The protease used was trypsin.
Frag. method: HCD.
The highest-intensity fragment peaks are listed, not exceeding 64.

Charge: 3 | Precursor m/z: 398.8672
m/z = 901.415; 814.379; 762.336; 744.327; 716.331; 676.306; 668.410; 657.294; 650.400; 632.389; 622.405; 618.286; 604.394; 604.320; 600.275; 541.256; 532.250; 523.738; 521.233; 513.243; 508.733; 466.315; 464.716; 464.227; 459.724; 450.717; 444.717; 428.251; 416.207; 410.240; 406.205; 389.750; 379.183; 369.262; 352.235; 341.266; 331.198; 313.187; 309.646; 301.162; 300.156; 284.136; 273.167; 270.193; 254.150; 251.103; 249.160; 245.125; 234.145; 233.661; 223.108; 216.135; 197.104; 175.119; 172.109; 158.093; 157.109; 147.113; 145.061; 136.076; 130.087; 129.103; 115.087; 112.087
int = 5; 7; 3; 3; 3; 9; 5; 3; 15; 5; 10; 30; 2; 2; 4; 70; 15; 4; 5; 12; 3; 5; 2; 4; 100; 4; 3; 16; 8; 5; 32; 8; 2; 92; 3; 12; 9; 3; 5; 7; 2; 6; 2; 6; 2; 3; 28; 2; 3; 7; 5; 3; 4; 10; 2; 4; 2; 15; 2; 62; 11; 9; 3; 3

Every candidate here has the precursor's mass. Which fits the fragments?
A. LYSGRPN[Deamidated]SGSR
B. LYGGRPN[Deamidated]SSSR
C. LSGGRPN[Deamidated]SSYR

Result: A, LYSGRPN[Deamidated]SGSR.

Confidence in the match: 99%
Peak assignments: 112.09 (immonium R-NH3); 136.08 (immonium Y); 145.06 (internal SG); 157.11 (y1-H2O); 158.09 (y1-NH3); 175.12 (y1); 223.11 (internal YS-CO); 245.13 (y2-NH3); 249.16 (a2); 251.10 (internal YS); 301.16 (y3-H2O); 309.65 (y6++); 379.18 (y7-NH3++); 406.21 (y4); 416.21 (y8++); 450.72 (y9-H2O++); 459.72 (y9++); 464.23 (internal YSGR); 521.23 (y5); 532.25 (y10-H2O++); 541.26 (y10++); 600.28 (y6-H2O); 618.29 (y6); 814.38 (y8-NH3); 901.42 (y9-NH3)